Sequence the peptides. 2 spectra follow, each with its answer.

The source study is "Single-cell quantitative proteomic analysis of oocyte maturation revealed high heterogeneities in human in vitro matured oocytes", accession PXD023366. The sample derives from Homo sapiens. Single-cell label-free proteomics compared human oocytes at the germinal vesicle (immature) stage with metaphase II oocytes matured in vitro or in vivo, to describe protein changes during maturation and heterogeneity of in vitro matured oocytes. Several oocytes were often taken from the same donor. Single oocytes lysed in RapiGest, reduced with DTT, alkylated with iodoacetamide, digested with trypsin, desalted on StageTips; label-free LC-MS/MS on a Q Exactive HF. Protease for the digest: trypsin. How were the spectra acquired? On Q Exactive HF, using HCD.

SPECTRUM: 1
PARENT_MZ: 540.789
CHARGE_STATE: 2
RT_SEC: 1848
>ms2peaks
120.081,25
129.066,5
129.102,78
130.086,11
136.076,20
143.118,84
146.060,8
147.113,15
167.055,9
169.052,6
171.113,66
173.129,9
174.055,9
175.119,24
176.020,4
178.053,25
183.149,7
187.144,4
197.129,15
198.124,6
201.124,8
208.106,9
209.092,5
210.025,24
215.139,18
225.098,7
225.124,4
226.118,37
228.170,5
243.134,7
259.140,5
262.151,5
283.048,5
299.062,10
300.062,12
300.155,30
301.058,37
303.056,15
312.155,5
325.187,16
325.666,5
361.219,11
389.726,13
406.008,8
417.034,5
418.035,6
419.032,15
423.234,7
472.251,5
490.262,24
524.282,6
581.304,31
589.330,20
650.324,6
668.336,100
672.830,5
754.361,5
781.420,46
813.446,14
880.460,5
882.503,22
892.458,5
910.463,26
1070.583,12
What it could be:
* GLEISGTFTR, 99%
Modified residues: none; Share of listed intensity explained: 47%; Bonds covered: 7 of 9
Annotated peaks:
175.119  y1
423.234  y3
524.282  y4
581.304  y5
668.336  y6
781.420  y7
910.463  y8
171.113  b2
300.155  b3
259.140  y2-NH3
650.324  y6-H2O
325.666  y6-H2O 2+
892.458  y8-H2O
143.118  a2
173.129  internal IS-CO
201.124  internal IS
215.139  internal LE-CO
225.124  internal LE-H2O
243.134  internal LE
120.081  immonium F

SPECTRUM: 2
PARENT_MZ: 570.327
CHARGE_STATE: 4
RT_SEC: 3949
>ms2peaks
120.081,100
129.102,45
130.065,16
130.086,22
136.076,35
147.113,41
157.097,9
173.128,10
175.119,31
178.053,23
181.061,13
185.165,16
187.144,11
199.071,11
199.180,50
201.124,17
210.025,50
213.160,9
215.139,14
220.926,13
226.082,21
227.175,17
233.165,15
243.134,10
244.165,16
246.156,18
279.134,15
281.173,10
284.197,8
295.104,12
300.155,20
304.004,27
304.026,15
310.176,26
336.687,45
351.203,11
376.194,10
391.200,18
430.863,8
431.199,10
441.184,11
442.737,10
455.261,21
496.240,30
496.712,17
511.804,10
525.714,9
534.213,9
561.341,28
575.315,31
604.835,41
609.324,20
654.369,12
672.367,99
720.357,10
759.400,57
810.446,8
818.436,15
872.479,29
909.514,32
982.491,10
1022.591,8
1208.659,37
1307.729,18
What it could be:
* LLSRPQDVLEGVVLSPSLEAR, 99%
Modified residues: none; Share of listed intensity explained: 41%; Bonds covered: 12 of 20
Annotated peaks:
175.119  y1
246.156  y2
575.315  y5
672.367  y6
336.687  y6 2+
759.400  y7
872.479  y8
227.175  b2
810.446  b7
909.514  b8
455.261  b8 2+
1022.591  b9
511.804  b9 2+
1208.659  b11
604.835  b11 2+
1307.729  b12
654.369  b12 2+
199.180  a2
300.155  internal LEG